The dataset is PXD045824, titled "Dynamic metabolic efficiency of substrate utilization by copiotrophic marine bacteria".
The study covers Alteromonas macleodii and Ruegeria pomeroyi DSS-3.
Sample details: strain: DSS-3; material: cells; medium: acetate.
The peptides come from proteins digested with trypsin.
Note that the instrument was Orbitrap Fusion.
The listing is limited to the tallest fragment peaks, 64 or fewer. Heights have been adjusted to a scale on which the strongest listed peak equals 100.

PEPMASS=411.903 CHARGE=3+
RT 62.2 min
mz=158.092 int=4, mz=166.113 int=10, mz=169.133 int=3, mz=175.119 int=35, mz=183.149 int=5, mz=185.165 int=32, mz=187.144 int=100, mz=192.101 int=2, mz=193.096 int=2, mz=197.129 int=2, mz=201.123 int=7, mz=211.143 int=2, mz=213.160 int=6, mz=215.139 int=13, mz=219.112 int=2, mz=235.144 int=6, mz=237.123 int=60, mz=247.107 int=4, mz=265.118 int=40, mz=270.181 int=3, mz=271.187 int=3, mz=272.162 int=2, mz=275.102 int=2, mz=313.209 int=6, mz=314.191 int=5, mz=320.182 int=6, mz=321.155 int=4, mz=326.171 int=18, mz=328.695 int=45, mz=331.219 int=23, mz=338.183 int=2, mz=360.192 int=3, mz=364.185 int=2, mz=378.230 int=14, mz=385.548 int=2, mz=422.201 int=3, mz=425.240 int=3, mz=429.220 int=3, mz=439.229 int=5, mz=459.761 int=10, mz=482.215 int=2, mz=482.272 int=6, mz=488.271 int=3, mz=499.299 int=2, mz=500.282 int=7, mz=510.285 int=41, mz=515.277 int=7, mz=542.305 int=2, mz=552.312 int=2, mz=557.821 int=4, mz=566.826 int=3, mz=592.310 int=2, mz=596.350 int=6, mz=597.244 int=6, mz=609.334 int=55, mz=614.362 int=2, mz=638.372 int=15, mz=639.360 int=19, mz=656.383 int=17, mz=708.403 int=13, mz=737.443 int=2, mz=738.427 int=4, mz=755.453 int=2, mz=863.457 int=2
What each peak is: y1-NH3 158.092 | y2(2+) 166.113 | y1 175.119 | int. PI-CO 183.149 | a2 187.144 | b2-H2O 197.129 | int. PI 211.143 | b2 215.139 | int. TY-CO 237.123 | int. TY-H2O 247.107 | int. TY 265.118 | y2-H2O 313.209 | y2-NH3 314.191 | y5-NH3(2+) 320.182 | int. PID 326.171 | y5(2+) 328.695 | y2 331.219 | int. YVP 360.192 | int. TYV 364.185 | y6(2+) 378.230 | int. VPID 425.240 | y3-NH3 429.220 | y7(2+) 459.761 | int. PIDR 482.272 | y8(2+) 510.285 | y4-NH3 542.305 | y9-H2O(2+) 557.821 | y9(2+) 566.826 | y5-H2O 638.372 | y5-NH3 639.360 | y5 656.383 | y6-H2O 737.443 | y6-NH3 738.427 | y6 755.453
Proposed peptides: {"TLTYVPIDRR": "99%"}
Formula: C55H92N16O16; Explained intensity: 73%; Order taken from the database: P6-D8
Looks chimeric with: IVGITYR (2+, m/z 411.25): b2 213.160 | b3 270.181 | y2 338.183 | y3 439.229 | y4 552.312 | y5 609.334 | y6 708.403